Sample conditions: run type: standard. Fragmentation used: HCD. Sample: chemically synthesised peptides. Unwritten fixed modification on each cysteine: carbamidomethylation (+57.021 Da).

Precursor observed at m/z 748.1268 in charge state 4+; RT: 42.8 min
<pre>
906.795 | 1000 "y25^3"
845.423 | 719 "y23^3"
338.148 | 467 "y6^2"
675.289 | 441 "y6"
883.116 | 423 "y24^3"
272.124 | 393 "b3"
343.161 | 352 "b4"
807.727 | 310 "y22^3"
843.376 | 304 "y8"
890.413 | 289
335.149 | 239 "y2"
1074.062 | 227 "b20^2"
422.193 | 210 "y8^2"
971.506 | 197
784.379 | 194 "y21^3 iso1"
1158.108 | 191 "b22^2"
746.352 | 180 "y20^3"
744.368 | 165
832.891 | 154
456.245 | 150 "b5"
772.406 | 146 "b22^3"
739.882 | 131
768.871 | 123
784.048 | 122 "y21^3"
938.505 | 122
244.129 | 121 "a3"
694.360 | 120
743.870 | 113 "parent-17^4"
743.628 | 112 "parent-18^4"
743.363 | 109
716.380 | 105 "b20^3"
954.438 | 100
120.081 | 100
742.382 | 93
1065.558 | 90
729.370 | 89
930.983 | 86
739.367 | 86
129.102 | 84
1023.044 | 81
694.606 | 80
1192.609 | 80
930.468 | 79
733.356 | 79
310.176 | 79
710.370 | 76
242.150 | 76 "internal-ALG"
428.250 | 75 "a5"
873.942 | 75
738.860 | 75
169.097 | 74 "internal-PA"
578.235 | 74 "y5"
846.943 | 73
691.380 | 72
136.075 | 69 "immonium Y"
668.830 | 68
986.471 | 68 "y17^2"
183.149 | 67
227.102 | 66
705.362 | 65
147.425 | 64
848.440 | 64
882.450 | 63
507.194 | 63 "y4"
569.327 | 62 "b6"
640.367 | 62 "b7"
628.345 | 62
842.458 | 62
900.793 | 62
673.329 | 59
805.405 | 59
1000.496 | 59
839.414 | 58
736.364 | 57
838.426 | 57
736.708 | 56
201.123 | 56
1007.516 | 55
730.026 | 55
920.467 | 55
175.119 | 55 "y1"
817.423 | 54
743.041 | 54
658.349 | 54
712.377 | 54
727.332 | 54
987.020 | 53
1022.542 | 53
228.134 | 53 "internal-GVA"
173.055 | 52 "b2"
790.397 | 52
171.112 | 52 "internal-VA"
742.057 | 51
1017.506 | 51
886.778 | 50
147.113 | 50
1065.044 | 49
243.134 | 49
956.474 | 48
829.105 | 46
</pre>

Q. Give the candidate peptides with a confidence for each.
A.
1. DGVAILALGAHSYWRQHGTLPAPAGDCR: 99%

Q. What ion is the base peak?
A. For m/z 906.795, the assignment is y25^3: the last 25 residues (AILALGAHSYWRQHGTLPAPAGDCR), charge 3+.

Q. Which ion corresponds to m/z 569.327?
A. At m/z 569.327: b6, corresponding to the first 6 residues (DGVAIL), charge 1+.

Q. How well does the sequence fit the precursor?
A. From the calculated m/z, 748.1267, an error of +0.1 ppm follows.